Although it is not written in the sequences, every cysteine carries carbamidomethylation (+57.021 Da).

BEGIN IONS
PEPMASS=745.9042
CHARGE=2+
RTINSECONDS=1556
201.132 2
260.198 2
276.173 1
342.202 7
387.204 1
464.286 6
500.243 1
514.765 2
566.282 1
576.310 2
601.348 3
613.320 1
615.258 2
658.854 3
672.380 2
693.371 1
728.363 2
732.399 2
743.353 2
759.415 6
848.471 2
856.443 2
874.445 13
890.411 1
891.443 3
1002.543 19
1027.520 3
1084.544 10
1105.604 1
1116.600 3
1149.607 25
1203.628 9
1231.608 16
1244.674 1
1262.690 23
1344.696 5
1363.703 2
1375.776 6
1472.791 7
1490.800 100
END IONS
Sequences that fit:
1) DLLFKDSAHGFLK | 99%
Modified residues: none | Formula: C70H107N17O19 | Theoretical neutral mass: 1489.7929 Da | Mass error: +0.6 ppm | Explained intensity: 84% | Cleavages seen: 12 of 12 | Protein's organism: Homo sapiens
Assignments: y2 at 260.198; y4 at 464.286; y5 at 601.348; y6 at 672.380; y7 at 759.415; y8 at 874.445; y9 at 1002.543; y10 at 1149.607; y11 at 1262.690; y12 at 1375.776; b3 at 342.202; b6 at 732.399; b9 at 1027.520; b10 at 1084.544; b11 at 1231.608; b12 at 1344.696; y8-H2O at 856.443; y11-H2O at 1244.674; prec at 1490.800; FK internal at 276.173

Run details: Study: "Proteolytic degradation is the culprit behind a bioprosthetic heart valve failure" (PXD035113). The sample was prepared from Homo sapiens. Proteolysis was carried out with trypsin. Mass spectrometer: maXis.